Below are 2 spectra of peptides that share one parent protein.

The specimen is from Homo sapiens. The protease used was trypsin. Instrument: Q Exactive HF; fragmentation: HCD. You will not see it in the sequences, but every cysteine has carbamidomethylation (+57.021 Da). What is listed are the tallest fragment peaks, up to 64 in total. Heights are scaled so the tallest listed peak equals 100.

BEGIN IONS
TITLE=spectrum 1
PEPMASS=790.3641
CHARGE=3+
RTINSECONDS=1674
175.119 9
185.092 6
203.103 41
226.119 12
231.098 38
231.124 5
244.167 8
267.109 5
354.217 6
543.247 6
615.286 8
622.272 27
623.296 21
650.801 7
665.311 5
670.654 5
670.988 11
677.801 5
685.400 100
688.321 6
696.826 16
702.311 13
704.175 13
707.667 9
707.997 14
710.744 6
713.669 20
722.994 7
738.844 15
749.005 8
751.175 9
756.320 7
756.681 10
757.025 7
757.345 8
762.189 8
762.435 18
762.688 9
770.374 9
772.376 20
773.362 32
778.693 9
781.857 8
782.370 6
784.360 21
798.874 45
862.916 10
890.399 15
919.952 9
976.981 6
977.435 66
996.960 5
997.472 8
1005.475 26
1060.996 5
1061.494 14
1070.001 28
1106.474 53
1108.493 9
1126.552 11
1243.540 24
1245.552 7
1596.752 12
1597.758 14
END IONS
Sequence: TEEGNNKPQKHESTSSYNYR
Certainty: firm
Competing matches: none close
Labelled peaks: y1 at 175.119; a2 at 203.103; internal PQ at 226.119; b2 at 231.098; internal HE at 267.109; internal KPQ at 354.217; y4 at 615.286; y10^2+ at 622.272; b11-H2O^2+ at 623.296; y17^3+ at 670.654; y17^3+ 13C at 670.988; y11-NH3^2+ at 677.801; b12-NH3^2+ at 688.321; b12^2+ at 696.826; y5 at 702.311; y18^3+ at 713.669; b7-NH3 at 756.320; y19^3+ at 756.681; b14-H2O^2+ at 781.857; b14-NH3^2+ at 782.370; parent-H2O^3+ at 784.360; y13^2+ at 798.874; y14^2+ at 862.916; y7 at 890.399; y15^2+ at 919.952; y16^2+ at 976.981; y8 at 977.435; y17-NH3^2+ at 996.960; y17^2+ at 1005.475; y18-H2O^2+ at 1060.996; y18-NH3^2+ at 1061.494; y18^2+ at 1070.001; y9 at 1106.474; b10 at 1126.552; y10 at 1243.540; y13 at 1596.752; y13 13C at 1597.758

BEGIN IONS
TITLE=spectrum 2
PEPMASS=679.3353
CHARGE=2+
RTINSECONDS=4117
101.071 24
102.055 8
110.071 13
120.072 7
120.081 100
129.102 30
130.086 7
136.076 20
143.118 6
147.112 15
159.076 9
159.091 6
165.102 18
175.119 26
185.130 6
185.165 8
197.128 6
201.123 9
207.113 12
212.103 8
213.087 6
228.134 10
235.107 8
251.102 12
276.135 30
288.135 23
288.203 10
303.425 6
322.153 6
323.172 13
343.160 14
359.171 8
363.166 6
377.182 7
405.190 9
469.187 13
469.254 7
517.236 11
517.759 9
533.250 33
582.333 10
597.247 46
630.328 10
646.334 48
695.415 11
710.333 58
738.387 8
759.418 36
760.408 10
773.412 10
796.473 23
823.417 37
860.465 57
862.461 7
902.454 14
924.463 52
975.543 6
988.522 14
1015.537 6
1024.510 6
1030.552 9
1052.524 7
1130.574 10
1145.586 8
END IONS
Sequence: ASFQTLIQM(ox)M(ox)R
Certainty: firm
Competing matches: none close
Labelled peaks: imm(Q) at 101.071; imm(F) at 120.081; b2 at 159.076; y1 at 175.119; b3-H2O at 288.135; y2 at 322.153; internal FQT-H2O at 359.171; internal SFQ at 363.166; internal FQT at 377.182; y3-CH4SO at 405.190; y3 at 469.187; b5-H2O at 517.236; y8-H2O^2+ at 517.759; y4-CH4SO at 533.250; y4 at 597.247; b6-H2O at 630.328; y5-CH4SO at 646.334; y5 at 710.333; y6-CH4SO at 759.418; y6 at 823.417; y7-CH4SO at 860.465; y7 at 924.463; y8-CH4SO at 988.522; y8 at 1052.524

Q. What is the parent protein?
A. Inositol 1,4,5-trisphosphate-gated calcium channel ITPR1 (ITPR1, Q14643).